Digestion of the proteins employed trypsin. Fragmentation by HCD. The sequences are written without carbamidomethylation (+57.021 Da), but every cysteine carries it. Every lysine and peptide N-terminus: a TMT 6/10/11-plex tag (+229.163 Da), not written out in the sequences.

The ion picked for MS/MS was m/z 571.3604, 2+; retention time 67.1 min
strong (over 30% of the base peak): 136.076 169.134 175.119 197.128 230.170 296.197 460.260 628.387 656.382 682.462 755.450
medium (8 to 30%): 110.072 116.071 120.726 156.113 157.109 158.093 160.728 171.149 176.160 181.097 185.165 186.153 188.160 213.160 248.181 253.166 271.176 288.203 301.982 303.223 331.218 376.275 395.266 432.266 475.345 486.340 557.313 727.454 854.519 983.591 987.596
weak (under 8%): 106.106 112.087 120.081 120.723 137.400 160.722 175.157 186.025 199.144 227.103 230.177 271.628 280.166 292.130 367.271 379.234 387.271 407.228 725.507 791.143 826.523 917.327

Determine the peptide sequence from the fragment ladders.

At charge 2+, a precursor m/z of 571.3604 gives a neutral mass of 1140.706 Da.

With water plus a proton (19.018) as the starting point, the y ladder from the C-terminus reads:
y1 175.119: +156.101 = R
y2 288.203: +113.084 = L/I
y3 387.271: +99.068 = V
y4 486.340: +99.069 = V
y6 682.462: +196.122 = tentatively P + V, order unknown
Step from the last y ion to MH+: 459.25 = tentatively E + T, after taking off the terminal +229.16, order unknown

Here is the b series, read from the N-terminus and starting from a proton (1.007):
b1 331.218: +330.211 = T with the terminal +229.16
b2 460.260: +129.042 = E
b3 557.313: +97.053 = P
b4 656.382: +99.069 = V
b5 755.450: +99.068 = V
b6 854.519: +99.069 = V
From the final b ion to the full peptide (MH+, water subtracted): 269.18 = tentatively L/I + R, order unknown

TEPVVVIR, calculated mass 1140.707 Da, is the peptide that was matched. Telling L from I takes more than these masses.

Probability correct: 99%
Peak assignments: [(175.119, "y1"), (288.203, "y2"), (387.271, "y3"), (486.340, "y4"), (682.462, "y6"), (331.218, "b1"), (460.260, "b2"), (557.313, "b3"), (656.382, "b4"), (755.450, "b5"), (854.519, "b6"), (157.109, "y1-H2O"), (158.093, "y1-NH3"), (271.176, "y2-NH3"), (303.223, "a1"), (432.266, "a2"), (628.387, "a4"), (727.454, "a5"), (826.523, "a6"), (296.197, "int PVV"), (395.266, "int PVVV"), (112.087, "Imm-R-NH3"), (230.170, "whole tag")]